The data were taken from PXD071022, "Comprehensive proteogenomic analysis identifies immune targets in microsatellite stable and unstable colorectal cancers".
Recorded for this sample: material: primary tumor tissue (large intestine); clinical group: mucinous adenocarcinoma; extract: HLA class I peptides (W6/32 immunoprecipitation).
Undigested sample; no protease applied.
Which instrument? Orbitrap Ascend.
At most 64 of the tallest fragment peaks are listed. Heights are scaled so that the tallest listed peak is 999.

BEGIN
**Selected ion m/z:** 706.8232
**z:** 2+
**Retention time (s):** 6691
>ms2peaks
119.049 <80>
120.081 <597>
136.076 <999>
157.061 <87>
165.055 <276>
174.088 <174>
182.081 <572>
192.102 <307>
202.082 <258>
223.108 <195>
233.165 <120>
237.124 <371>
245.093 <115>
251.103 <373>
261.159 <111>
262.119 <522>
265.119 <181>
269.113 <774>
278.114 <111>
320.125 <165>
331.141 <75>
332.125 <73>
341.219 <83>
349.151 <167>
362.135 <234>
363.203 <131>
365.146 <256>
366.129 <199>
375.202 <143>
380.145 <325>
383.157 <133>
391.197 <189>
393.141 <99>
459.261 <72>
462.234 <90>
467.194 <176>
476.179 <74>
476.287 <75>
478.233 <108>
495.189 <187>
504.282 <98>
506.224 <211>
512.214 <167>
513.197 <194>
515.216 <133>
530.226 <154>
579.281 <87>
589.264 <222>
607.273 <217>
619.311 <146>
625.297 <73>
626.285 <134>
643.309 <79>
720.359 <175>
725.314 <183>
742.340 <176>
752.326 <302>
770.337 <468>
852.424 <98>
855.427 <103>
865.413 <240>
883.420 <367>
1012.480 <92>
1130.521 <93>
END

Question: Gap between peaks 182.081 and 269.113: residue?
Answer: The spacing of 87.032 matches serine (S), whose residue mass is 87.032.

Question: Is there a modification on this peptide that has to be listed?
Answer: No.

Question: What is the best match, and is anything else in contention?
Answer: YTDYGGLIFNSY - 99%

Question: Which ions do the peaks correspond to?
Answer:
ion	m/z
immonium F	120.081
immonium Y	136.076
internal NS-CO	174.088
y1+	182.081
internal NS	202.082
internal IF-CO	233.165
a2+	237.124
y2-H2O+	251.103
internal IF	261.159
internal FN	262.119
b2+	265.119
y2+	269.113
internal YGG	278.114
internal FNS-H2O	331.141
internal GGLI	341.219
internal FNS	349.151
b3-H2O+	362.135
y3-H2O+	365.146
y3-NH3+	366.129
internal IFN	375.202
b3+	380.145
y3+	383.157
internal YGGL	391.197
internal DYGG	393.141
internal IFNS	462.234
y4-H2O+	512.214
y4-NH3+	513.197
y4+	530.226
y5-H2O+	625.297
y5-NH3+	626.285
y5+	643.309
a7+	742.340
b7-H2O+	752.326
b7+	770.337
y8-H2O+	852.424
a8+	855.427
b8-H2O+	865.413
b8+	883.420
b9-H2O+	1012.480
y10-H2O+	1130.521

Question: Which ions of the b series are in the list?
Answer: b2, b3, b7 and b8.

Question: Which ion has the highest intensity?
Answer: That peak, m/z 136.076, is immonium Y: the immonium ion of tyrosine.

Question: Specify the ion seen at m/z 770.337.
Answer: The ion observed at m/z 770.337 is b7+. It represents the first 7 residues (YTDYGGL), charge 1+.